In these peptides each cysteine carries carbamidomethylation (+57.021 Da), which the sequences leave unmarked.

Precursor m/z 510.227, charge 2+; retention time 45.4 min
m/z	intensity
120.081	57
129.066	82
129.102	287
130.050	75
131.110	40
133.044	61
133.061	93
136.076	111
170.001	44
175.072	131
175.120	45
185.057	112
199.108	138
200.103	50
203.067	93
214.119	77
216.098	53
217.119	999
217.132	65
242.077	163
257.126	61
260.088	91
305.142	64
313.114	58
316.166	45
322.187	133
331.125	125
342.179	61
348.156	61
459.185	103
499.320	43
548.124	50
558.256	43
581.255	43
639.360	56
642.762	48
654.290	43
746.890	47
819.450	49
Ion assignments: 129.066 is int GA, 175.072 is a2, 185.057 is b2-H2O, 199.108 is y2-H2O, 200.103 is int AQ, 203.067 is b2, 214.119 is int VN, 216.098 is int SGA, 217.119 is y2, 242.077 is b3-H2O, 257.126 is int GAQ, 260.088 is b3, 313.114 is b4-H2O, 331.125 is b4, 342.179 is int QVN, 348.156 is y3, 459.185 is b5, 558.256 is b6, 654.290 is b7-H2O
Assignment: DSGAQVNMPT
ID confidence: firm, 99%
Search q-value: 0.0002
Organism: Trichoplusia ni
Measured neutral mass: 1018.439 Da

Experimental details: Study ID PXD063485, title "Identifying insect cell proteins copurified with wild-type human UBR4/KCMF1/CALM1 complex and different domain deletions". The biological material was derived from Trichoplusia ni. Conditions of this sample: strain: High Five cells; material: purified recombinant human UBR4/KCMF1/CALM1 complex with copurified insect proteins; extract: HisTrap affinity and size-exclusion purification. The digestion used Asp-N. Note that the data were acquired on Orbitrap Exploris 480 with HCD fragmentation.